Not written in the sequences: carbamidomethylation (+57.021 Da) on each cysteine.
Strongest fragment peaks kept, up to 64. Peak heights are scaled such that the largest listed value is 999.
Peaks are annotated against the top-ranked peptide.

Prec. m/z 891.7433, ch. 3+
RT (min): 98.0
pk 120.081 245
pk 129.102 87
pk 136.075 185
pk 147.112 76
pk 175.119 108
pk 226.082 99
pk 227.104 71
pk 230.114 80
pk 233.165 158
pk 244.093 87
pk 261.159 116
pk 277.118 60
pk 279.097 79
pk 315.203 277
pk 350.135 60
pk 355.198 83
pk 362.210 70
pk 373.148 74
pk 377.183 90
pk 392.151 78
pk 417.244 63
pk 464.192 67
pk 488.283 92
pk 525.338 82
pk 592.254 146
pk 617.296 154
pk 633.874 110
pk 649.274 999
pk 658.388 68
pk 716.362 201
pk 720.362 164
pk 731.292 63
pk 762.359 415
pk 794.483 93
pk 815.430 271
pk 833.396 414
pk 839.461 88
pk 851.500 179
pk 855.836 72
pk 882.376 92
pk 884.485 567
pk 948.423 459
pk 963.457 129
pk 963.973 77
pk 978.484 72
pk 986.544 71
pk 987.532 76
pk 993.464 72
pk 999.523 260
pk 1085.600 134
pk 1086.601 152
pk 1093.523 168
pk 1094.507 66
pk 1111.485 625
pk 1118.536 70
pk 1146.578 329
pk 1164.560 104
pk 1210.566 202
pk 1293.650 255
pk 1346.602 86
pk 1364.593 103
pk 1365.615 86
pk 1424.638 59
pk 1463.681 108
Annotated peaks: 175.119 (y1), 464.192 (y3), 592.254 (y4), 649.274 (y5), 762.359 (y6), 833.396 (y7), 948.423 (y8), 1111.485 (y9), 1210.566 (y10), 1424.638 (y12), 963.457 (y16++), 244.093 (b2), 1364.593 (b11), 1463.681 (b12), 226.082 (b2-H2O), 373.148 (b3-H2O), 731.292 (b6-NH3), 1346.602 (b11-H2O), 227.104 (internal PE), 277.118 (internal FE), 279.097 (internal YD), 350.135 (internal YDA), 355.198 (internal PEK), 362.210 (internal VVY), 617.296 (internal PEKFD), 716.362 (internal PEKFDV), 120.081 (immonium F), 136.075 (immonium Y)
Shortlist: {"ENFEDLPEKFDVVYDAIGQCER": "very high, 99%"}
Mods: only the fixed ones | Elemental formula: C117H173N29O41S | Monoisotopic mass: 2672.2064 Da | From protein: Enoyl reductase (ER) domain-containing protein (KIW84_043701, A0A9D4XEI3) | Location: 284-305 | Protein's organism: Pisum sativum | Observed mass: 2672.208 Da

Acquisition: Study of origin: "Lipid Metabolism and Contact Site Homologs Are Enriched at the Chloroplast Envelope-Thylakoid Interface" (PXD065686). Sample: Lathyrus oleraceus. Sample conditions: material: chloroplast membrane fraction; extract: sucrose gradient membrane fraction, in-gel tryptic digest. Digest: trypsin. Measured on Orbitrap Eclipse.